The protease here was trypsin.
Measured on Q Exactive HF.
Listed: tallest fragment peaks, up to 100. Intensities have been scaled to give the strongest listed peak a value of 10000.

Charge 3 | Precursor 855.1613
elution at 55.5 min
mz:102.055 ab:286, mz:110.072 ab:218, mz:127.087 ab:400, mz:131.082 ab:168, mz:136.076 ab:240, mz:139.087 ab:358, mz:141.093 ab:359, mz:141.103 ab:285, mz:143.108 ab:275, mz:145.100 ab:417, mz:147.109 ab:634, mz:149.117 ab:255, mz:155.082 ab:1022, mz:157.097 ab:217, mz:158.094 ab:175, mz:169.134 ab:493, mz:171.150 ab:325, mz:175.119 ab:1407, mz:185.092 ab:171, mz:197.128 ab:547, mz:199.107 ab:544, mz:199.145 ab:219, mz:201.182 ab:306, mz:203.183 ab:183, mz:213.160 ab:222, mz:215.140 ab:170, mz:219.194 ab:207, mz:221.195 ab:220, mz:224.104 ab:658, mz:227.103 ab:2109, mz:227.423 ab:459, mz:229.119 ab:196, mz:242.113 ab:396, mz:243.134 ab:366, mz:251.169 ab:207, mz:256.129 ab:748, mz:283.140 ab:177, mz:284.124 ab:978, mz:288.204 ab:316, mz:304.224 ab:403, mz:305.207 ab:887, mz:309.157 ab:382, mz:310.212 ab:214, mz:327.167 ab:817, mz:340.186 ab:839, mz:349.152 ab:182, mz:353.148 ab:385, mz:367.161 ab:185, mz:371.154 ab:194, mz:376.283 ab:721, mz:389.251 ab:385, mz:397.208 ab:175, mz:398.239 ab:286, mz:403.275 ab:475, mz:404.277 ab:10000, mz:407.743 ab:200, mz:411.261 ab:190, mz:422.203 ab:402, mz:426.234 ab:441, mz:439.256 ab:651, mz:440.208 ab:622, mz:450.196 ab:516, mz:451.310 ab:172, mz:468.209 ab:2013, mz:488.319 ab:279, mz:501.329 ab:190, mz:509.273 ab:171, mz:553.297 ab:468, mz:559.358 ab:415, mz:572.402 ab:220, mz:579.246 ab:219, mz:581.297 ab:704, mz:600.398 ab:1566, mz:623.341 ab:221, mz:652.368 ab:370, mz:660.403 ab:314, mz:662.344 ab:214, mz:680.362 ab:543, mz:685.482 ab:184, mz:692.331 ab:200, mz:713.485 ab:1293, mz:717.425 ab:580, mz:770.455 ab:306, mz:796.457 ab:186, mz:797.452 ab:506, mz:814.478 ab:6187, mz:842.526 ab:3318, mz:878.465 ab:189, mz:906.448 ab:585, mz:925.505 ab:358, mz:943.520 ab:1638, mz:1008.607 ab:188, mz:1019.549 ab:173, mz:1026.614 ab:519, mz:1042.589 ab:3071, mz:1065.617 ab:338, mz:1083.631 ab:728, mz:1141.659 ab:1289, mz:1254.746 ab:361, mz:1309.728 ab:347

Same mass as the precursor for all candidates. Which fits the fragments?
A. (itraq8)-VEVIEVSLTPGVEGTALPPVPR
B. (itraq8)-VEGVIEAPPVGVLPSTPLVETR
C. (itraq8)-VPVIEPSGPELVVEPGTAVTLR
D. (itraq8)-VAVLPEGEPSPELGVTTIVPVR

C.

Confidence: near certain, 99%
Peak labels: 404.277 is b(1) | 814.478 is y(8) | 842.526 is b(5) | 1042.589 is y(10) | 227.103 is internal EP | 468.209 is internal PSGPE | 943.520 is y(9) | 600.398 is b(3) | 175.119 is y(1) | 713.485 is b(4) | 1141.659 is y(11) | 155.082 is internal GP | 284.124 is internal GPE | 340.186 is internal IEP | 327.167 is internal PGTA | 256.129 is internal PGT | 1083.631 is b(8) | 376.283 is a(1) | 581.297 is internal PSGPEL | 224.104 is internal PSG-H2O | 439.256 is internal PVIE | 717.425 is y(7) | 197.128 is internal PV | 199.107 is internal EP-CO | 1026.614 is b(7) | 797.452 is y(8)-NH3 | 169.134 is internal PV-CO | 426.234 is internal PGTAV | 559.358 is y(5) | 127.087 is internal GP-CO | 242.113 is internal PSG | 389.251 is y(3) | 243.134 is internal IE | 1254.746 is y(12) | 925.505 is y(9)-H2O | 1309.728 is b(10) | 1065.617 is b(8)-H2O | 171.150 is internal VV-CO | 288.204 is y(2) | 660.403 is y(6) | 102.055 is imm. E | 488.319 is y(4) | 213.160 is internal VI | 623.341 is internal PVIEPS | 572.402 is a(3) | 199.145 is internal VV | 157.097 is internal PS-CO | 310.212 is internal PVI | 407.743 is y(8)²⁺ | 229.119 is internal VE | 371.154 is internal EPSG | 501.329 is b(2) | 1008.607 is b(7)-H2O | 397.208 is internal GPEL | 158.094 is y(1)-NH3 | 185.092 is internal PS | 215.140 is internal TL